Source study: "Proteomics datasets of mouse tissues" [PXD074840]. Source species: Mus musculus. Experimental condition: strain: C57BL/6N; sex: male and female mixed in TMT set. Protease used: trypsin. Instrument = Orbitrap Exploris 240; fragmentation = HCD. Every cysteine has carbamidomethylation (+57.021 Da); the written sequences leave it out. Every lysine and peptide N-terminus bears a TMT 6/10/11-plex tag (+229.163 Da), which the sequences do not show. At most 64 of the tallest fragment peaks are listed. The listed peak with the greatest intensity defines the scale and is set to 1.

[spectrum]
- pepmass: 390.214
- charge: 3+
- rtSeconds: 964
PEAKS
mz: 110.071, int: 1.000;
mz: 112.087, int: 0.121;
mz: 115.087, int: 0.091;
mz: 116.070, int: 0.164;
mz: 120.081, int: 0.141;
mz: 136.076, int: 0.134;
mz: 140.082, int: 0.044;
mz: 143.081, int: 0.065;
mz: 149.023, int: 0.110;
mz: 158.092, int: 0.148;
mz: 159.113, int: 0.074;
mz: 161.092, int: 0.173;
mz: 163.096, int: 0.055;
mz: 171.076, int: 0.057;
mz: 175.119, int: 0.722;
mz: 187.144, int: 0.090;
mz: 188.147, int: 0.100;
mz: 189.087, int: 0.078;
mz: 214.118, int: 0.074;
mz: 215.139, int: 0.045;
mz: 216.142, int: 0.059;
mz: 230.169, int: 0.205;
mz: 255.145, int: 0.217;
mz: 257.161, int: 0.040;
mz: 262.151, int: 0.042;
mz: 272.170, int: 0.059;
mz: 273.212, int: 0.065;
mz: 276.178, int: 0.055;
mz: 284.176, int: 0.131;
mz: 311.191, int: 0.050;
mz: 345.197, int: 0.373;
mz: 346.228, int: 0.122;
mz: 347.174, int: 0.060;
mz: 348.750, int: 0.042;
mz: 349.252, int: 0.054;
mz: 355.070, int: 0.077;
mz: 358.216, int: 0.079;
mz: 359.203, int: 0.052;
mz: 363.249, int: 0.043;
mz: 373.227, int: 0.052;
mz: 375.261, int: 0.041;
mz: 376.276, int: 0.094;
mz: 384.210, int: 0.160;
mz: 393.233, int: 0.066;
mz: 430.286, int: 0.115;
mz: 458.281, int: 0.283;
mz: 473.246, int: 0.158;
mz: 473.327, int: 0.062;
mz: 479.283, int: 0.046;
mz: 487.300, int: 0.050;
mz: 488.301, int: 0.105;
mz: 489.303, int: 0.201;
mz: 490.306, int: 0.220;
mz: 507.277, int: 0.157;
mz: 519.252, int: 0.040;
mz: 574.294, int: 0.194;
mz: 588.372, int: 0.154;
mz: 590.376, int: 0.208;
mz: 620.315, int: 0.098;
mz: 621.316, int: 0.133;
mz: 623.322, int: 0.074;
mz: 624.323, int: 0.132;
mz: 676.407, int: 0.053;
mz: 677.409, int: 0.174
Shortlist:
  DLHTNSPR - 99%
PTMs: only the fixed ones
Theoretical neutral mass: 1167.6199 Da
Observed mass: 1167.620 Da
Matched peaks: 110.071 = imm H, 112.087 = imm R-NH3, 158.092 = y1-NH3, 175.119 = y1, 230.169 = intact tag, 255.145 = y2-NH3, 272.170 = y2, 345.197 = b1, 347.174 = y6-H2O++, 359.203 = y3, 384.210 = precursor-H2O+++, 430.286 = a2, 458.281 = b2, 473.246 = y4, 574.294 = y5